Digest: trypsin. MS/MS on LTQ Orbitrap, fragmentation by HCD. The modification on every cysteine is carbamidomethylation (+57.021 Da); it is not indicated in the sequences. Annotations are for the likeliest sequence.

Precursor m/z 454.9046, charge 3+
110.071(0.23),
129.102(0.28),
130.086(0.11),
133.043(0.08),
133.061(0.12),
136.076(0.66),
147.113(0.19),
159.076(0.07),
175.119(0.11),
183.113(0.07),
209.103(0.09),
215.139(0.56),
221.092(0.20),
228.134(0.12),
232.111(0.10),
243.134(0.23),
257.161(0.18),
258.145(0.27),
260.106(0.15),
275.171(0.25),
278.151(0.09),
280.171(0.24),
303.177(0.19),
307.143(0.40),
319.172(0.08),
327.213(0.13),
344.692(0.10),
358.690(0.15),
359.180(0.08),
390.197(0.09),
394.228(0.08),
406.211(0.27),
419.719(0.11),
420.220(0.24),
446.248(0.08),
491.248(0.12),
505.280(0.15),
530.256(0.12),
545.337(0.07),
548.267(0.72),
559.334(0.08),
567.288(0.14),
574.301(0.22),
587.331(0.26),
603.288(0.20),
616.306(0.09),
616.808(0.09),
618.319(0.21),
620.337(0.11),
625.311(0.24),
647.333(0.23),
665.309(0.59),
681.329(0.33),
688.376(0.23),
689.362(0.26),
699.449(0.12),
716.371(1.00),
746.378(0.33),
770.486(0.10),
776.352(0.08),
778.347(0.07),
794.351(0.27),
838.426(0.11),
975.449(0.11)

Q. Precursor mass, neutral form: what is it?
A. The neutral mass is 1361.692 Da, from (m/z − 1.00728) × 3.

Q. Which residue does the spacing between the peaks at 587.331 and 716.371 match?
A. The distance between the peaks is 129.040, which fits the residue mass of glutamate (E), 129.043.

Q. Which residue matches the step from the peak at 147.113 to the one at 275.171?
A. Measured gap 128.058 versus residue mass 128.059: a match to glutamine (Q).

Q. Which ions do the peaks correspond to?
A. 147.113 -> y(1) +K, 275.171 -> y(2) +Q, 390.197 -> y(3) +D, 491.248 -> y(4) +T, 548.267 -> y(5) +G, 647.333 -> y(6) +V, 625.311 -> y(11)^2, 327.213 -> b(3) +LGR, 587.331 -> b(5) +PY, 716.371 -> b(6) +E, 358.690 -> b(6)^2, 129.102 -> y(1)-H2O, 130.086 -> y(1)-NH3, 257.161 -> y(2)-H2O, 258.145 -> y(2)-NH3, 530.256 -> y(5)-H2O, 616.306 -> y(11)-H2O^2, 559.334 -> a(5), 688.376 -> a(6), 136.076 -> Y immonium, 616.808 -> y(11)-H2O^2 isotope

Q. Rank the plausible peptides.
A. LGRPYEVGTDQK
ID confidence: secure

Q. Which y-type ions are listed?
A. y1, y2, y3, y4, y5, y6 and y11.

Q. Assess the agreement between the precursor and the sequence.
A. The m/z should be 454.9053 in theory, so the error is -1.4 ppm.